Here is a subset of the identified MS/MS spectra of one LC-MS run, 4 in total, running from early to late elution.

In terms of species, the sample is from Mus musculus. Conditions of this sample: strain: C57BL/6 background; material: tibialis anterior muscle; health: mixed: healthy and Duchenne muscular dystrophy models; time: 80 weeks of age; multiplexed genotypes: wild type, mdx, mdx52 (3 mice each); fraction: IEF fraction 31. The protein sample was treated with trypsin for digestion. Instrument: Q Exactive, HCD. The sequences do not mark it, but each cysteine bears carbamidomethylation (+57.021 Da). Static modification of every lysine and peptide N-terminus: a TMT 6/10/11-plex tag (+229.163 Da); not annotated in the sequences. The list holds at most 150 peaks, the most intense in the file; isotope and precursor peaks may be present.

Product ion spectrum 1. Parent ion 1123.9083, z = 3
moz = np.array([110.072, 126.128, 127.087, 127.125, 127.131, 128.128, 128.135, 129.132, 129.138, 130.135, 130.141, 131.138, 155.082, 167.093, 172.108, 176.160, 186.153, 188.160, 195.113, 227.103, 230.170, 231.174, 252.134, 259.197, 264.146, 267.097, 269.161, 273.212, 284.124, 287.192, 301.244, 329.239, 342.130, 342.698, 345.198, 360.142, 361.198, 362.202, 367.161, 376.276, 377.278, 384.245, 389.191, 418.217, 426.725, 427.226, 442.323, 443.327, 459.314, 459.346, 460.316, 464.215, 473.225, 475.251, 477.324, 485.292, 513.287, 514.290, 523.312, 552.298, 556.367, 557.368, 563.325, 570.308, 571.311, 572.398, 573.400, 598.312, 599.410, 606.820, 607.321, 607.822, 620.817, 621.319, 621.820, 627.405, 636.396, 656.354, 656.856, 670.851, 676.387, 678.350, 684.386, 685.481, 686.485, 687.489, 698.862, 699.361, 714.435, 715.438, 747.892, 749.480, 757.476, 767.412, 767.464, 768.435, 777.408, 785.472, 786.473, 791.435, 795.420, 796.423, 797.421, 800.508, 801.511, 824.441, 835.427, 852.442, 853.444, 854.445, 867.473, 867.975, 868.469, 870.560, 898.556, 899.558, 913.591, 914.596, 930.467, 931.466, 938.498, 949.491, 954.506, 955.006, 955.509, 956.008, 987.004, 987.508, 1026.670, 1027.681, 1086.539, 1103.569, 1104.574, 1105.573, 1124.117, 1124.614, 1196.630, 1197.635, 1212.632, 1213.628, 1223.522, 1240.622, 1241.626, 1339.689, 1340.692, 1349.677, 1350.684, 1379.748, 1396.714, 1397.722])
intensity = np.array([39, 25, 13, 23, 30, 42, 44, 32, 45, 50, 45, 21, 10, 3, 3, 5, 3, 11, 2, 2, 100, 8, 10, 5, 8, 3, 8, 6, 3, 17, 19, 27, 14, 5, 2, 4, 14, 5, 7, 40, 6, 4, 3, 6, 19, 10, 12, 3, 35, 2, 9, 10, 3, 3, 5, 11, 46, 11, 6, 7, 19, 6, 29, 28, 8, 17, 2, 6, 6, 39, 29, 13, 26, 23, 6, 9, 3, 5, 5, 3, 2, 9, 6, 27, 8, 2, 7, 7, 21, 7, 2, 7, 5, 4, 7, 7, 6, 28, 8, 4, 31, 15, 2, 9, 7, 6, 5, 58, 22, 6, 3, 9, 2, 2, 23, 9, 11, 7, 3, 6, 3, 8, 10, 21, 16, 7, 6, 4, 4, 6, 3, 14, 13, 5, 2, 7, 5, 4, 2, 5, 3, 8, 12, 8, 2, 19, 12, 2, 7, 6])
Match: GPEGPQGPPGHVGPPGPDECEILDIIM[Oxidation]K isolated at M+2 (99%)
Source protein: Collagen alpha-1(VI) chain (Col6a1, Q04857)
Matched peaks:
376.276  y1+
523.312  y2+
636.396  y3+
749.480  y4+
1379.748  y9+
287.192  b1+
384.245  b2+
513.287  b3+
570.308  b4+
795.420  b6+
852.442  b7+
949.491  b8+
1103.569  b10+
1240.622  b11+
620.817  b11++
1339.689  b12+
1396.714  b13+
698.862  b13++
930.467  b18++
459.314  y2-CH4SO+
572.398  y3-CH4SO+
685.481  y4-CH4SO+
800.508  y5-CH4SO+
913.591  y6-CH4SO+
552.298  b4-H2O+
777.408  b6-H2O+
1086.539  b10-NH3+
259.197  a1+
485.292  a3+
1212.632  a11+
252.134  GPP internal
284.124  PEG internal
342.130  PDE internal
367.161  PGPD internal
389.191  PPGH internal
464.215  PPGPD internal
110.072  immonium H
230.170  intact tag
126.128  reporter
127.125  reporter
127.131  reporter
128.128  reporter
128.135  reporter
129.132  reporter
129.138  reporter
130.135  reporter
130.141  reporter
131.138  reporter
231.174  intact tag isotope
377.278  y1+ isotope
460.316  y2-CH4SO+ isotope
514.290  b3+ isotope
571.311  b4+ isotope
573.400  y3-CH4SO+ isotope
621.319  b11++ isotope
621.820  b11++ 2nd isotope
686.485  y4-CH4SO+ isotope
687.489  y4-CH4SO+ 2nd isotope
699.361  b13++ isotope
796.423  b6+ isotope
797.421  b6+ 2nd isotope
801.511  y5-CH4SO+ isotope
853.444  b7+ isotope
854.445  b7+ 2nd isotope
914.596  y6-CH4SO+ isotope
1104.574  b10+ isotope
1105.573  b10+ 2nd isotope
1213.628  a11+ isotope
1241.626  b11+ isotope
1340.692  b12+ isotope
1397.722  b13+ isotope

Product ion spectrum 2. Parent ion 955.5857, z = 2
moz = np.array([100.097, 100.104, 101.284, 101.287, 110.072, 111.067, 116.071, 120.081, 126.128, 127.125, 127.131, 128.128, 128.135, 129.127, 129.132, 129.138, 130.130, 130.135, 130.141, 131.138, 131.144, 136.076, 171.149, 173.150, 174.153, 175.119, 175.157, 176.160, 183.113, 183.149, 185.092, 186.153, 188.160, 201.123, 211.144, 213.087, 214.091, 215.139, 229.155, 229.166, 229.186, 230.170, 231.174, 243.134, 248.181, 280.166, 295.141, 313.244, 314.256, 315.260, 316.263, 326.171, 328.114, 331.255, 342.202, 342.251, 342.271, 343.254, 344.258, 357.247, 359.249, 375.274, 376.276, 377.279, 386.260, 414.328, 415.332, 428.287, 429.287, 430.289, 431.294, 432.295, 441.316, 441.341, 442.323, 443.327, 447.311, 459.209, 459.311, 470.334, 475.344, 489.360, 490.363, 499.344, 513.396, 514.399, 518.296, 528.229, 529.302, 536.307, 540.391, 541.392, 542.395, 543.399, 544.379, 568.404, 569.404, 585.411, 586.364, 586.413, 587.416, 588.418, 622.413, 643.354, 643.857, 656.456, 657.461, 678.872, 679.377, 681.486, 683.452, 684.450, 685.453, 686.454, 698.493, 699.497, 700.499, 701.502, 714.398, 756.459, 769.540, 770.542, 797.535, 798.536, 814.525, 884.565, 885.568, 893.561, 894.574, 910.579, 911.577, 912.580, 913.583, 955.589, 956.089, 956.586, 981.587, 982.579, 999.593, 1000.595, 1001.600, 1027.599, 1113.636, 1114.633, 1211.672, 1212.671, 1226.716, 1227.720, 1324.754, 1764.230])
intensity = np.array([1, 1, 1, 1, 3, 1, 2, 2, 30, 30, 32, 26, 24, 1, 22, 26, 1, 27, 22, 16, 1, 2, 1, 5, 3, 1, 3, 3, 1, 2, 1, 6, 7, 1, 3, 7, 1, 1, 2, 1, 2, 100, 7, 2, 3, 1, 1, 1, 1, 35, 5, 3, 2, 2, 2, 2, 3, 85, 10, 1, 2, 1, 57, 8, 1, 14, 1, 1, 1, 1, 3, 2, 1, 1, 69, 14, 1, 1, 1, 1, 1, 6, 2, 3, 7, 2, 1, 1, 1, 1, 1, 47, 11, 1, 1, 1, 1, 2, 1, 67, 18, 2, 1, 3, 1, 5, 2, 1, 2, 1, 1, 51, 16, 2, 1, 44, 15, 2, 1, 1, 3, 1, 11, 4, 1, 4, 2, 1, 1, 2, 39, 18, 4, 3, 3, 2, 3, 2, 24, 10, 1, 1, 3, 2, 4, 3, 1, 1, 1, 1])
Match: LVVE[Methyl]ISDPDLPLK (90%)
Source protein: Myosin-binding protein C, fast-type (Mybpc2, Q5XKE0)
Matched peaks:
376.276  y1+
489.360  y2+
586.413  y3+
699.497  y4+
814.525  y5+
911.577  y6+
1113.636  y8+
1226.716  y9+
343.254  b1+
442.323  b2+
541.392  b3+
684.450  b4+
797.535  b5+
884.565  b6+
999.593  b7+
1211.672  b9+
1324.754  b10+
359.249  y1-NH3+
568.404  y3-H2O+
681.486  y4-H2O+
893.561  y6-H2O+
981.587  b7-H2O+
315.260  a1+
414.328  a2+
513.396  a3+
656.456  a4+
769.540  a5+
955.589  precursor++
183.113  IS-H2O internal
183.149  LP-CO internal
185.092  DP-CO internal
201.123  IS internal
211.144  LP internal
213.087  DP internal
215.139  VE[Methyl]-CO internal
243.134  VE[Methyl] internal
326.171  PDL internal
328.114  DPD internal
342.202  VVE[Methyl] internal
459.209  E[Methyl]ISD internal
536.307  PDLPL internal
230.170  intact tag
126.128  reporter
127.125  reporter
127.131  reporter
128.128  reporter
128.135  reporter
129.127  reporter
129.132  reporter
129.138  reporter
130.130  reporter
130.135  reporter
130.141  reporter
131.138  reporter
131.144  reporter
214.091  DP internal isotope
231.174  intact tag isotope
316.263  a1+ isotope
344.258  b1+ isotope
377.279  y1+ isotope
415.332  a2+ isotope
443.327  b2+ isotope
490.363  y2+ isotope
514.399  a3+ isotope
542.395  b3+ isotope
543.399  b3+ 2nd isotope
569.404  y3-H2O+ isotope
587.416  y3+ isotope
588.418  y3+ 2nd isotope
657.461  a4+ isotope
685.453  b4+ isotope
686.454  b4+ 2nd isotope
700.499  y4+ isotope
701.502  y4+ 2nd isotope
770.542  a5+ isotope
798.536  b5+ isotope
885.568  b6+ isotope
912.580  y6+ isotope
913.583  y6+ 2nd isotope
956.089  precursor++ isotope
956.586  precursor++ 2nd isotope
1000.595  b7+ isotope
1001.600  b7+ 2nd isotope
1114.633  y8+ isotope
1212.671  b9+ isotope
1227.720  y9+ isotope

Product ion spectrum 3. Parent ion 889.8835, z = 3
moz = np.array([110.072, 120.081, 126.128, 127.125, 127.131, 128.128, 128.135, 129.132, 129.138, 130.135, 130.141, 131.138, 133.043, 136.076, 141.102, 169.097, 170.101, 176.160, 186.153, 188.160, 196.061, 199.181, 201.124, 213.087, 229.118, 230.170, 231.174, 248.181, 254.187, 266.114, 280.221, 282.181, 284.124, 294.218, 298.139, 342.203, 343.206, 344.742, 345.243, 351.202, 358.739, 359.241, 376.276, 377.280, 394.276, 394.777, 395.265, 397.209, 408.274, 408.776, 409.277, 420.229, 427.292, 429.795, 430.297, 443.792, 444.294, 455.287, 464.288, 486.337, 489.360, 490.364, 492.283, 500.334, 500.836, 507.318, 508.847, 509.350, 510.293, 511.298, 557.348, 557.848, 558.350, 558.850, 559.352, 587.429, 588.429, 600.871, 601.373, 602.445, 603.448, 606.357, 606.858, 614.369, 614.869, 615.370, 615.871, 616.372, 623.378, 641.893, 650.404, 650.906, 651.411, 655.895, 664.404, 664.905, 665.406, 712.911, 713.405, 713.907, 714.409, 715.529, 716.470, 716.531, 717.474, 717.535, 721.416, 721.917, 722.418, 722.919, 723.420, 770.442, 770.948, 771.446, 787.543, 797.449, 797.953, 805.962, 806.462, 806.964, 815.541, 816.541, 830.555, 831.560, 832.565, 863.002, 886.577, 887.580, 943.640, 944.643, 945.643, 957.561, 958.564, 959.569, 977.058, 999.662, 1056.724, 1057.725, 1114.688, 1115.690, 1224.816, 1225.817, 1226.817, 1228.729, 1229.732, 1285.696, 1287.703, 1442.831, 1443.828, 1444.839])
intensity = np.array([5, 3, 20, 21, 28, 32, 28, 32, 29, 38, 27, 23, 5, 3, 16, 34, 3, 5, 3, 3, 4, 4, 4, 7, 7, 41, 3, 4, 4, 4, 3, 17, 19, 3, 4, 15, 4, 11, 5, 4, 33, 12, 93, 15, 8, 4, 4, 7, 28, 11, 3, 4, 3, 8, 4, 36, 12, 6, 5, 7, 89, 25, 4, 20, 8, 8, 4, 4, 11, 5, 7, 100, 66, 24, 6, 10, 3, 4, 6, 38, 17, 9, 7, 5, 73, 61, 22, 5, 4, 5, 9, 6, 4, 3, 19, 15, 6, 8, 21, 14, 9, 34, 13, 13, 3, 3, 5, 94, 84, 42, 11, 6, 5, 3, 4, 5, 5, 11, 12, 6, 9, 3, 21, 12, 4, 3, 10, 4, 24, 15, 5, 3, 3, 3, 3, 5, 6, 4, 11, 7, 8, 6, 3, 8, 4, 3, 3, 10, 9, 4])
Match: KEVALDNVDPAILDLIIK isolated at M+1 (99%)
Source protein: Kelch-like protein 41 (Klhl41, A2AUC9)
Matched peaks:
376.276  y1+
489.360  y2+
602.445  y3+
715.529  y4+
830.555  y5+
943.640  y6+
1056.724  y7+
1224.816  y9+
587.429  b1+
294.218  b1++
716.470  b2+
358.739  b2++
815.541  b3+
408.274  b3++
886.577  b4+
443.792  b4++
999.662  b5+
500.334  b5++
1114.688  b6+
557.848  b6++
1228.729  b7+
614.869  b7++
664.404  b8++
1442.831  b9+
721.917  b9++
770.442  b10++
805.962  b11++
606.357  b7-NH3++
655.895  b8-NH3++
712.911  b9-H2O++
713.405  b9-NH3++
797.449  b11-NH3++
787.543  a3+
141.102  PA-CO internal
169.097  PA internal
201.124  EV-CO internal
213.087  DP internal
229.118  EV internal
282.181  PAI internal
284.124  DPA internal
342.203  ILD internal
395.265  PAIL internal
397.209  DPAI internal
455.287  ILDL internal
510.293  PAILD internal
623.378  PAILDL internal
230.170  intact tag
126.128  reporter
127.125  reporter
127.131  reporter
128.128  reporter
128.135  reporter
129.132  reporter
129.138  reporter
130.135  reporter
130.141  reporter
131.138  reporter
170.101  PA internal isotope
231.174  intact tag isotope
343.206  ILD internal isotope
359.241  b2++ isotope
377.280  y1+ isotope
408.776  b3++ isotope
409.277  b3++ 2nd isotope
444.294  b4++ isotope
490.364  y2+ isotope
500.836  b5++ isotope
511.298  PAILD internal isotope
558.350  b6++ isotope
558.850  b6++ 2nd isotope
559.352  b6++ 3rd isotope
588.429  b1+ isotope
603.448  y3+ isotope
606.858  b7-NH3++ isotope
615.370  b7++ isotope
615.871  b7++ 2nd isotope
616.372  b7++ 3rd isotope
664.905  b8++ isotope
665.406  b8++ 2nd isotope
713.907  b9-NH3++ isotope
714.409  b9-NH3++ 2nd isotope
716.531  y4+ isotope
717.474  b2+ isotope
717.535  y4+ 2nd isotope
722.418  b9++ isotope
722.919  b9++ 2nd isotope
723.420  b9++ 3rd isotope
770.948  b10++ isotope
771.446  b10++ 2nd isotope
797.953  b11-NH3++ isotope
806.462  b11++ isotope
806.964  b11++ 2nd isotope
816.541  b3+ isotope
831.560  y5+ isotope
832.565  y5+ 2nd isotope
887.580  b4+ isotope
944.643  y6+ isotope
945.643  y6+ 2nd isotope
1057.725  y7+ isotope
1115.690  b6+ isotope
1225.817  y9+ isotope
1226.817  y9+ 2nd isotope
1229.732  b7+ isotope
1443.828  b9+ isotope
1444.839  b9+ 2nd isotope

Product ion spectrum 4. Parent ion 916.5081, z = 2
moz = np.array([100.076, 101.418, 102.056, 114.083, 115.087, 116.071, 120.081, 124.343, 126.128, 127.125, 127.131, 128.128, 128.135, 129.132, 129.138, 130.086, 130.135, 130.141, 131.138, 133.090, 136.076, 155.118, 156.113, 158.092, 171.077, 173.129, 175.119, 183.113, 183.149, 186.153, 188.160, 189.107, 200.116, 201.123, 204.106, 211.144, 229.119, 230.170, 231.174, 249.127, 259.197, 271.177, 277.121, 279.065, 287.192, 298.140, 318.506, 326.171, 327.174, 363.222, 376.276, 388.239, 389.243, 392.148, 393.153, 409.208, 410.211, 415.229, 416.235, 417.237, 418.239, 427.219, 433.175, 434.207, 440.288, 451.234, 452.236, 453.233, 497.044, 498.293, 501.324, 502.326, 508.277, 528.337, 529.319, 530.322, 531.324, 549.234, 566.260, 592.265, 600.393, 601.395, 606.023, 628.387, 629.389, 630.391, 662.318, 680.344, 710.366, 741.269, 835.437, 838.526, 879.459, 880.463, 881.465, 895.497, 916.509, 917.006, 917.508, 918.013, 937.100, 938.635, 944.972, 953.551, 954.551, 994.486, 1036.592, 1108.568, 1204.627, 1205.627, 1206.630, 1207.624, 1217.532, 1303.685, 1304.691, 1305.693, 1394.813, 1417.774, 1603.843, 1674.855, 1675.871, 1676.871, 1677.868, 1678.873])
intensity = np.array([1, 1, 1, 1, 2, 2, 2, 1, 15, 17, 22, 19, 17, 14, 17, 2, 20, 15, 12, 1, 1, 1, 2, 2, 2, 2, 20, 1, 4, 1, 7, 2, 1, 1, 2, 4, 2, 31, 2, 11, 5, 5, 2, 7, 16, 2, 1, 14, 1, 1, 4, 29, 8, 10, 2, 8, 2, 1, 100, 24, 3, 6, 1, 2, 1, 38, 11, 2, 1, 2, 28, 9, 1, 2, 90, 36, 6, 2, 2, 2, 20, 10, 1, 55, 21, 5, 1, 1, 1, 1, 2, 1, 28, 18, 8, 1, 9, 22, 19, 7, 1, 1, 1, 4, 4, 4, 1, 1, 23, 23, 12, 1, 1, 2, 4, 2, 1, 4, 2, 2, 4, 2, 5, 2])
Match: GELVPLDTVLDM[Dioxidation]LR (90%)
Source protein: Adenylate kinase isoenzyme 1 (Ak1, Q9R0Y5)
Matched peaks:
175.119  y1+
451.234  y3+
566.260  y4+
879.459  y7+
994.486  y8+
1204.627  y10+
1303.685  y11+
287.192  b1+
416.235  b2+
529.319  b3+
628.387  b4+
838.526  b6+
953.551  b7+
158.092  y1-NH3+
271.177  y2-NH3+
434.207  y3-NH3+
549.234  y4-NH3+
662.318  y5-NH3+
1036.592  b8-H2O+
259.197  a1+
388.239  a2+
501.324  a3+
600.393  a4+
916.509  precursor++
173.129  TV-CO internal
183.113  TV-H2O internal
183.149  PL-CO internal
201.123  TV internal
211.144  PL internal
229.119  LD internal
249.127  M[Dioxidation]L-CO internal
277.121  M[Dioxidation]L internal
279.065  DM[Dioxidation] internal
326.171  PLD internal
392.148  LDM[Dioxidation] internal
427.219  PLDT internal
102.056  immonium E
230.170  intact tag
126.128  reporter
127.125  reporter
127.131  reporter
128.128  reporter
128.135  reporter
129.132  reporter
129.138  reporter
130.135  reporter
130.141  reporter
131.138  reporter
231.174  intact tag isotope
327.174  PLD internal isotope
389.243  a2+ isotope
393.153  LDM[Dioxidation] internal isotope
417.237  b2+ isotope
418.239  b2+ 2nd isotope
452.236  y3+ isotope
502.326  a3+ isotope
530.322  b3+ isotope
531.324  b3+ 2nd isotope
601.395  a4+ isotope
629.389  b4+ isotope
630.391  b4+ 2nd isotope
880.463  y7+ isotope
881.465  y7+ 2nd isotope
954.551  b7+ isotope
1205.627  y10+ isotope
1206.630  y10+ 2nd isotope
1207.624  y10+ 3rd isotope